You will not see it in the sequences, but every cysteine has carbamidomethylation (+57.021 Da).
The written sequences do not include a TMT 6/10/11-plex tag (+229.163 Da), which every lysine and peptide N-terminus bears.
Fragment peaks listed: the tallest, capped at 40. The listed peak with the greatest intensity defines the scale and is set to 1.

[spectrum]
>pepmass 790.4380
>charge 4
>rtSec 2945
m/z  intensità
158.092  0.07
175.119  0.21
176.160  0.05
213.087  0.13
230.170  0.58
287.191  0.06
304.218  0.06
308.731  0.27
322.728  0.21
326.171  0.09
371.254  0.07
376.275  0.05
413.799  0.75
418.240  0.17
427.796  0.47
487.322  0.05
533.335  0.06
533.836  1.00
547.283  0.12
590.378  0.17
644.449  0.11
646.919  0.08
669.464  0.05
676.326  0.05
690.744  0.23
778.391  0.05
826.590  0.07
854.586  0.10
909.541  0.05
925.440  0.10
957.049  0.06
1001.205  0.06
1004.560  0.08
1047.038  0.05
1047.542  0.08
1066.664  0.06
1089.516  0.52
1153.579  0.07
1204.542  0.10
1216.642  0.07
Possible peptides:
#1 GKPIPDIIW[+31.9898]SKDGNELEETAAR (85%)
#2 other (15%)
Modified residues: dioxidation on W9
Elemental formula: C131[13C]12H231N32[15N]3O44
Calculated mass: 3157.7228 Da
Mass error: +0.0 ppm
Cleavages seen: 13 of 21
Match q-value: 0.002
From protein: Titin (Ttn, A2ASS6)
Position in protein: 26522-26543
Species: Mus musculus
Residues whose order the peaks leave open: P5-D6, W9-K11, G13-L16, T19-A21
Explained peaks: 533.836 = b6^2 | 230.170 = cleaved tag | 1089.516 = y10 | 427.796 = b4^2 | 690.744 = b12^3 | 175.119 = y1 | 322.728 = b2^2 | 418.240 = y4 | 590.378 = b7^2 | 213.087 = int PD | 547.283 = y5 | 644.449 = b2 | 854.586 = b4 | 925.440 = y14-17^2 | 1204.542 = y11 | 326.171 = int IPD | 1047.542 = y16^2 13C | 646.919 = b8^2 | 371.254 = b3^2 | 826.590 = a4 | 158.092 = y1-17 | 287.191 = b1 | 1066.664 = b6 | 778.391 = int W[+31.9898]SKD | 1047.038 = y16^2 | 676.326 = y6

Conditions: The sample under study is from Mus musculus. Conditions of this sample: strain: C57BL/6 background; material: tibialis anterior muscle; health: mixed: healthy and Duchenne muscular dystrophy models; multiplexed genotypes: wild type, mdx, mdx52 (3 mice each); fraction: IEF fraction 52. The protein sample was treated with trypsin for digestion. Instrument = Q Exactive; fragmentation = HCD.